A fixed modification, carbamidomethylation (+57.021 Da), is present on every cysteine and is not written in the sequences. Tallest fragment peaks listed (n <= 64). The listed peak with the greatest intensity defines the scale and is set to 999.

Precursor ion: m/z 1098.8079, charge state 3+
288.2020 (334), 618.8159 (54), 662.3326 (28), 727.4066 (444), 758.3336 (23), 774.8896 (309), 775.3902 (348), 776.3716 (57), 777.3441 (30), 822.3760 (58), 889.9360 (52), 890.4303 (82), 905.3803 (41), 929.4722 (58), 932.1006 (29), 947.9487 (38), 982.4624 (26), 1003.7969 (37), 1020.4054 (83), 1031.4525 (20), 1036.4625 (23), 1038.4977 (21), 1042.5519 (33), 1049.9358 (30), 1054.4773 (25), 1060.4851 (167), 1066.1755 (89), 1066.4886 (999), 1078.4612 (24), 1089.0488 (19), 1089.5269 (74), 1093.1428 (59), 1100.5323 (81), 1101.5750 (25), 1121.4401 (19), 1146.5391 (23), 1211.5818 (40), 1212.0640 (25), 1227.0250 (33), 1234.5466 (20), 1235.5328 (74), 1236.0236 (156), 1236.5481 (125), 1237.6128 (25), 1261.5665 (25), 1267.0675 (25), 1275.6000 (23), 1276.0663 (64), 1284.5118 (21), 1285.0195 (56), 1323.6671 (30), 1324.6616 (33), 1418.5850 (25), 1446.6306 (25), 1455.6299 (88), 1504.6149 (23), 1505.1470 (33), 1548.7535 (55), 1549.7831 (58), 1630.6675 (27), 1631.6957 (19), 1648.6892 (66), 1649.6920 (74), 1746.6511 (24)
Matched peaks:
y2 +LR 288.2020
y6 727.4066
y8 +SD 929.4722
y9 +L 1042.5519
y11++ +HG 618.8159
y12 +S 1323.6671
y12++ 662.3326
y15 +PGA 1548.7535
y15++ 774.8896
y17++ +TE 889.9360
b8 905.3803
b9 +D 1020.4054
b10 +T 1121.4401
b11 +L 1234.5466
b15 1746.6511
b24++ 1284.5118
y20-H3PO4++ 1038.4977
y22-H3PO4++ 1146.5391
y24-H3PO4++ 1275.6000
b7-H2O 758.3336
b13-H3PO4 1418.5850
b15-H3PO4 1648.6892
b24-H3PO4++ 1235.5328
parent-NH3+++ 1093.1428
y15++ isotope 775.3902
y17++ isotope 890.4303
b24++ isotope 1285.0195
y12 isotope 1324.6616
b15-H3PO4 isotope 1649.6920
Ranking:
  STSENKEEDTLS[Phospho]DTEPGASHGLSDPNLDLR [fairly confident]
Formula: C130H209N38O60P; Calculated monoisotopic mass: 3293.4209 Da; Intensity explained: 49%; Precursor neutral mass: 3293.402 Da; Stretches of unproven order: S1-E8, S12-D13, T14-E15, P16-A18, H20-G21, S23-D24, P25-D28, L29-R30

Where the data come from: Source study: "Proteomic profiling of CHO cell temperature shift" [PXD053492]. The sample comes from Cricetulus griseus. Experimental condition: strain: CHO-K1 (monoclonal antibody producing); material: cells; medium: SFM-II; treatment: temperature shift to 31 °C. The protease used was trypsin. For these measurements the instrument was Orbitrap Eclipse and fragmentation was done by HCD.